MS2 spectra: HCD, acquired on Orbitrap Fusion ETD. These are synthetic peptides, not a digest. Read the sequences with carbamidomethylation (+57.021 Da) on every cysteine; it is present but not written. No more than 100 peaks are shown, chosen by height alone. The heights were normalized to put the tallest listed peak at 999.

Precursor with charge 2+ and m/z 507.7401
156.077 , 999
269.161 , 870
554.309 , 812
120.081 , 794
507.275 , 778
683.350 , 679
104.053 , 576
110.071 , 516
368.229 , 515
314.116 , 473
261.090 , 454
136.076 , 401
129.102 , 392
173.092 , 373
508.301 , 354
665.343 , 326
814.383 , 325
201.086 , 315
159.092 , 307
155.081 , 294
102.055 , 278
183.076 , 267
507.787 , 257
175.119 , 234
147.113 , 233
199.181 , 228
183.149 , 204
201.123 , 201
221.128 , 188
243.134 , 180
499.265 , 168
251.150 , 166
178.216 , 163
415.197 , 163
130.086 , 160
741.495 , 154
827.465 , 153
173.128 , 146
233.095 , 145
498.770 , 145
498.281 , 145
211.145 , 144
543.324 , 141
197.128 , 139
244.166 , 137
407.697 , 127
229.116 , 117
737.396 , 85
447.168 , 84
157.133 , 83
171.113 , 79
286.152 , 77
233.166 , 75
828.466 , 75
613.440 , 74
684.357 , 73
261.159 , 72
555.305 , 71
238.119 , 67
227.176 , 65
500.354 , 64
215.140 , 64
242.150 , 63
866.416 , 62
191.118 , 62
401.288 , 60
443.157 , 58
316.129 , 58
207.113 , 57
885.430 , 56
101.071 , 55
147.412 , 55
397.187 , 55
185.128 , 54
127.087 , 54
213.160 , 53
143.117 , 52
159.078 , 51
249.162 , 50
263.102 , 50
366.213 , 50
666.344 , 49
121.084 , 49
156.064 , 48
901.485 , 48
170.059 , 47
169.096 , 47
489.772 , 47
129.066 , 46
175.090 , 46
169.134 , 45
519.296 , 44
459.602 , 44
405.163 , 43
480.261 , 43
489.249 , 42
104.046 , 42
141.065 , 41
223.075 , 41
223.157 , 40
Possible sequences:
1. EAMEWVIH - high, 99%
Modified residues: none
Elemental formula: C46H67N11O13S
Calculated mass: 1013.4641 Da
Bonds covered: 7 of 7
Specificity: one end was not made by the enzyme
Order not shown by the fragments: none
Labelled peaks: a1+ at 102.055 | imm. M at 104.053 | imm. H at 110.071 | y1+ at 156.077 | imm. W at 159.092 | a2+ at 173.092 | b2-H2O+ at 183.076 | b2+ at 201.086 | internal VI at 213.160 | internal ME-CO at 233.095 | y2-H2O+ at 251.150 | internal ME at 261.090 | y2+ at 269.161 | internal WV at 286.152 | b3-H2O+ at 314.116 | internal EW at 316.129 | y3+ at 368.229 | internal EWV-H2O at 397.187 | y6++ at 407.697 | internal EWV at 415.197 | b4-H2O+ at 443.157 | internal MEW at 447.168 | y4+ at 554.309 | y4+ iso1 at 555.305 | y5-H2O+ at 665.343 | y5-H2O+ iso1 at 666.344 | y5+ at 683.350 | y5+ iso1 at 684.357 | y6+ at 814.383 | y7+ at 885.430